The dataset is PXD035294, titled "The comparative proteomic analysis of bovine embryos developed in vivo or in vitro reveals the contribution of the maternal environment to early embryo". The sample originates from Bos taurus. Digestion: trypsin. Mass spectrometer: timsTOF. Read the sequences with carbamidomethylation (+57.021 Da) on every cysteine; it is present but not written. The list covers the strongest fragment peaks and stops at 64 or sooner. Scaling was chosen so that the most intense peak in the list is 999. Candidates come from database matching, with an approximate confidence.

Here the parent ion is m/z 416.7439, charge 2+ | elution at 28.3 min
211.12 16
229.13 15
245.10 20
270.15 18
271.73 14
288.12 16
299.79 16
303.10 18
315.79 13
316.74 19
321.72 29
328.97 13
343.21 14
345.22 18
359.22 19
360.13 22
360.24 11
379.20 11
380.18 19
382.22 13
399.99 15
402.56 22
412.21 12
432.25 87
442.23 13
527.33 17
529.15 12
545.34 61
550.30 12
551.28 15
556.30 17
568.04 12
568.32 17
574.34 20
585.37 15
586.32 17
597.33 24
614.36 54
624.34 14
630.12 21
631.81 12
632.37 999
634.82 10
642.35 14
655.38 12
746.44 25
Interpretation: SISISVAR (60%)
Explained peaks: y4+ 432.25, y5+ 545.34, y6+ 632.37, y2-NH3+ 229.13, y5-H2O+ 527.33, y6-H2O+ 614.36, b3-H2O+ 270.15